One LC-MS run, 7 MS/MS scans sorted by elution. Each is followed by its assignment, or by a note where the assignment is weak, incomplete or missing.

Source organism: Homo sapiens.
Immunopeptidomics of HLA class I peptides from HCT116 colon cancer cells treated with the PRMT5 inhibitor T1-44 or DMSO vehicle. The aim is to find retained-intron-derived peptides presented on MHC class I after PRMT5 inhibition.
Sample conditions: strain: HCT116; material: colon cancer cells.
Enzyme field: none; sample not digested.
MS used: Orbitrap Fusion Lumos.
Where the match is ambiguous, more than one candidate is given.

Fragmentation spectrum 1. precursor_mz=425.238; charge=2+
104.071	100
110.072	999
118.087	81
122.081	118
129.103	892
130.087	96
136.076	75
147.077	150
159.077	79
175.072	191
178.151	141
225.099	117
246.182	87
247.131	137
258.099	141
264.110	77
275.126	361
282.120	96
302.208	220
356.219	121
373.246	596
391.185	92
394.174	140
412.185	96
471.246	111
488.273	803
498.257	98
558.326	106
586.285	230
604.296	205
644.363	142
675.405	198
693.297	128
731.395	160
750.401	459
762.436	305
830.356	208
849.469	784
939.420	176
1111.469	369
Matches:
1. SSDKSVKV - 45%
2. SSKDSVVK - 45%
Matched peaks for the first candidate:
* 118.087 = y1
* 147.077 = a2
* 175.072 = b2
* 246.182 = y2
* 586.285 = b6-H2O
* 604.296 = b6
* 675.405 = y6
* 762.436 = y7
* 849.469 = p

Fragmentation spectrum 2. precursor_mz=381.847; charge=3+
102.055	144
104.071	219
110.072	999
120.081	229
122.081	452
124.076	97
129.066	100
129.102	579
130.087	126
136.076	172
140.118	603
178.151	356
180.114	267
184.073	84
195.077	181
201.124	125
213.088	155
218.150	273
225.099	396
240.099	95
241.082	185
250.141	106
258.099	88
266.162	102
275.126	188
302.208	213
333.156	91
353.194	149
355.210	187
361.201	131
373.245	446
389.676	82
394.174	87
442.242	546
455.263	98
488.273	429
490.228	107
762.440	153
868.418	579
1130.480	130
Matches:
1. EEQDSLSHKA - 90%
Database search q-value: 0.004
Taxon: Homo sapiens
Matched peaks:
* 102.055 = a1
* 110.072 = Imm-H
* 201.124 = y2-NH3
* 218.150 = y2
* 241.082 = b2-H2O
* 353.194 = SHK internal
* 355.210 = y3
* 442.242 = y4
* 868.418 = y8-NH3

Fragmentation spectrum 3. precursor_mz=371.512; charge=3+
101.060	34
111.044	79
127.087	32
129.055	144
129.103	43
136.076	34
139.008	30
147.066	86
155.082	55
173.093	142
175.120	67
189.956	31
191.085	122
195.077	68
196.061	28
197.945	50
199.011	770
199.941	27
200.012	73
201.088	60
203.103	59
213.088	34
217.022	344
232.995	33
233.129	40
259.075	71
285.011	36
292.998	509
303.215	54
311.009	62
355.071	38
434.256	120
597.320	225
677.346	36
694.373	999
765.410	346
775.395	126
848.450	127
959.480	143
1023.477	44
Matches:
1. AEM[Oxidation]APYMKR - 99%
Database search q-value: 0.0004
Taxon: Homo sapiens
Matched peaks:
* 136.076 = Imm-Y
* 173.093 = a2
* 175.120 = y1
* 201.088 = b2
* 303.215 = y2
* 434.256 = y3
* 597.320 = y4
* 677.346 = y5-NH3
* 694.373 = y5
* 765.410 = y6
* 848.450 = y7-CH4SO
* 1023.477 = y8-H2O

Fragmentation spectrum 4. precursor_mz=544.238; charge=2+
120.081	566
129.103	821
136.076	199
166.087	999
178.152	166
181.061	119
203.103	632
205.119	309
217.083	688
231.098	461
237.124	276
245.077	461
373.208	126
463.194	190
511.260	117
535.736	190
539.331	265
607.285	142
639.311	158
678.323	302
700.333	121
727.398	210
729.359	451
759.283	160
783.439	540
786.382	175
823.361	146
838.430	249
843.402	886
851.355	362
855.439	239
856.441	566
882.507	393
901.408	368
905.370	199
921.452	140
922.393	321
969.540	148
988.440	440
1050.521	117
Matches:
1. DENGSKGYAF - 90%
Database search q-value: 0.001
Taxon: Homo sapiens
Matched peaks:
* 120.081 = Imm-F
* 136.076 = Imm-Y
* 166.087 = y1
* 217.083 = a2
* 237.124 = y2
* 245.077 = b2
* 729.359 = y7
* 823.361 = a8
* 843.402 = y8
* 851.355 = b8
* 905.370 = b9-NH3
* 922.393 = b9

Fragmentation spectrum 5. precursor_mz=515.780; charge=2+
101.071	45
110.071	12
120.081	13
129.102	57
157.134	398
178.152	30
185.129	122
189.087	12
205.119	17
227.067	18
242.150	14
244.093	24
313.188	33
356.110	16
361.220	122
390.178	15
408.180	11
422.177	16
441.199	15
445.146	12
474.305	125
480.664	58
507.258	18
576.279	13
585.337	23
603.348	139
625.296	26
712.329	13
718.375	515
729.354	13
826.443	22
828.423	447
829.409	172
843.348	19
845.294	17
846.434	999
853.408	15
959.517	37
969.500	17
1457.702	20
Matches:
1. AIQDEIRSV - 99%
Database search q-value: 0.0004
Taxon: Homo sapiens
Matched peaks:
* 101.071 = Imm-Q
* 157.134 = a2
* 185.129 = b2
* 205.119 = y2
* 242.150 = IQ internal
* 244.093 = QD internal
* 313.188 = b3
* 361.220 = y3
* 474.305 = y4
* 585.337 = y5-H2O
* 603.348 = y5
* 718.375 = y6
* 826.443 = b7
* 828.423 = y7-H2O
* 829.409 = y7-NH3
* 846.434 = y7
* 959.517 = y8

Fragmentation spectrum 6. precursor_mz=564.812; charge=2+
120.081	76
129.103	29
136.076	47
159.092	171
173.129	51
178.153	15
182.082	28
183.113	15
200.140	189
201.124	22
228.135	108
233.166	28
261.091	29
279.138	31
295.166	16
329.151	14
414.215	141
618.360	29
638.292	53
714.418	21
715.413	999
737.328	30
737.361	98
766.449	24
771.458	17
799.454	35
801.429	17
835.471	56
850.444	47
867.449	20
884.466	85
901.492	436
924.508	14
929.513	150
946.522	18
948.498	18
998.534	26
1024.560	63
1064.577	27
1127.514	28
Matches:
1. NLWPGRLSSV - 90%
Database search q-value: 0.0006
Taxon: Homo sapiens
Matched peaks:
* 159.092 = Imm-W
* 173.129 = LS-CO internal
* 183.113 = LS-H2O internal
* 200.140 = a2
* 201.124 = LS internal
* 228.135 = b2
* 414.215 = b3
* 618.360 = y6
* 715.413 = y7
* 884.466 = y8-NH3
* 901.492 = y8
* 924.508 = b8

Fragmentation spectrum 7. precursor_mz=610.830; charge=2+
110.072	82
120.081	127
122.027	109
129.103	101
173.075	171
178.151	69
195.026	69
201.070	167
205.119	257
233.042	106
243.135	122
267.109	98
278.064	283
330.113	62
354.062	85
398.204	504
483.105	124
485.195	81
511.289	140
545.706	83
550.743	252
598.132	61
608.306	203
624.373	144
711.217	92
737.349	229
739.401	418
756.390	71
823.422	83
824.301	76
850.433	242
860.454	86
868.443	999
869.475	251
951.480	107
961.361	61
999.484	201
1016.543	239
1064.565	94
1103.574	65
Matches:
1. GVLQDKDLFSV - 99%
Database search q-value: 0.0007
Taxon: Homo sapiens
Matched peaks:
* 120.081 = Imm-F
* 129.103 = a2
* 205.119 = y2
* 756.390 = b7
* 823.422 = y7
* 869.475 = b8
* 951.480 = y8
* 1016.543 = b9
* 1064.565 = y9
* 1103.574 = b10